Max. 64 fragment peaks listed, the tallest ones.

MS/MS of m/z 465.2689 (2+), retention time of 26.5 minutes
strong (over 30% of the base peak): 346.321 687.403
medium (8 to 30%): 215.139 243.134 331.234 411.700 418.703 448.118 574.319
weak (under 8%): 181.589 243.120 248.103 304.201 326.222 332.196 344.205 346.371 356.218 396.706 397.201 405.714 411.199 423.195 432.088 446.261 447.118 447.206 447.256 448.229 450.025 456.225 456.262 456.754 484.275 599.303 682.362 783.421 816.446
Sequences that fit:
1. LEIQDK[Propionyl]K (85%)
Molecular formula: C41H72N10O14 | Precursor mass error: +0.3 ppm | Explained intensity: 37% | Residues whose order the peaks leave open: none
Peak assignments: a_2 (215.139) | b_2 (243.134) | y_2 (331.234) | y_5++ (344.205) | b_3 (356.218) | y_3 (446.261) | prec-H2O++ (456.262) | prec-NH3++ (456.754) | b_4 (484.275) | y_4 (574.319) | b_5 (599.303) | y_5 (687.403) | b_6 (783.421) | y_6 (816.446)

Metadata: The sample: organism: Acanthamoeba castellanii; extract: acid-extracted histones. The protease used was trypsin. Precursors were fragmented using CID; instrument: Orbitrap Fusion Lumos.